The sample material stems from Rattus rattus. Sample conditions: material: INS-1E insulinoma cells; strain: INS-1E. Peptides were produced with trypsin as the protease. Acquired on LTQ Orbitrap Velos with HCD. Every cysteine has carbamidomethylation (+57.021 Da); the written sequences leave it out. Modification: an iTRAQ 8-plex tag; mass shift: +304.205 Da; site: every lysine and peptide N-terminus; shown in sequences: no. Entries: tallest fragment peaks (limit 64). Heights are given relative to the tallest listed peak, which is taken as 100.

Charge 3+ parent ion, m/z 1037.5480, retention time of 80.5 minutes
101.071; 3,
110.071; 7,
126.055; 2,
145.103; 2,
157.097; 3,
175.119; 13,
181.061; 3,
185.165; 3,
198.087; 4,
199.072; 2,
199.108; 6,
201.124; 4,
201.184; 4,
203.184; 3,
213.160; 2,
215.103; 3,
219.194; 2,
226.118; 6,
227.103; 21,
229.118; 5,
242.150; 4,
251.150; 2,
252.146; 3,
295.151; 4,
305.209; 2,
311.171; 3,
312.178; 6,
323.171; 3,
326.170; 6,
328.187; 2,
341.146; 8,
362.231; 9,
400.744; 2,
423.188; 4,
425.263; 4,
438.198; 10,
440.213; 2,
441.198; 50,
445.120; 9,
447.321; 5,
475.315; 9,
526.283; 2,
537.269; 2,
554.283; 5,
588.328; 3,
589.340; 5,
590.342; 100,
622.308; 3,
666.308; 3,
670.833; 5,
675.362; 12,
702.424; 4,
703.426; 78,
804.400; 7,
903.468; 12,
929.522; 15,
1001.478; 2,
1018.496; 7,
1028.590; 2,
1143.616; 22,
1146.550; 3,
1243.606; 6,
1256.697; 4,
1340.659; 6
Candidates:
  GLDIPEVDLVIQSSPPQDVESYIHR | confident
Elemental formula: C131[13C]7H220N35[15N]O45; Precursor error: -0.5 ppm; Share of listed intensity explained: 89%; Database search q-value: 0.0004; Observed mass: 3109.622 Da; Order taken from the database: P5-E6, V10-S14
Fragment matches: b3 590.342, b4 703.426, int. PEVD 441.198, b8 1143.616, int. PE 227.103, b6 929.522, y1 175.119, y7 903.468, y5 675.362, int. PPQD 438.198, b2 475.315, b1 362.231, int. PQD 341.146, y8 1018.496, H immonium 110.071, y6 804.400, int. DIP 326.170, int. PE-CO 199.108, y2 312.178, y10 1243.606, y11 1340.659, int. PQ 226.118, y11++ 670.833, int. PEVDL 554.283, a2 447.321, int. LD 229.118, y2-NH3 295.151, y3 425.263, int. LD-CO 201.124, int. IQ 242.150, b9 1256.697, int. LV-CO 185.165, y4 588.328, y10++ 622.308, Q immonium 101.071, y9 1146.550, int. PPQ 323.171, int. PPQDVE 666.308, int. VD 215.103, int. VDL 328.187, int. LV 213.160, int. PQDV 440.213, int. PPQDV 537.269, b7 1028.590, tag ion 305.209, int. IH 251.150, y8-NH3 1001.478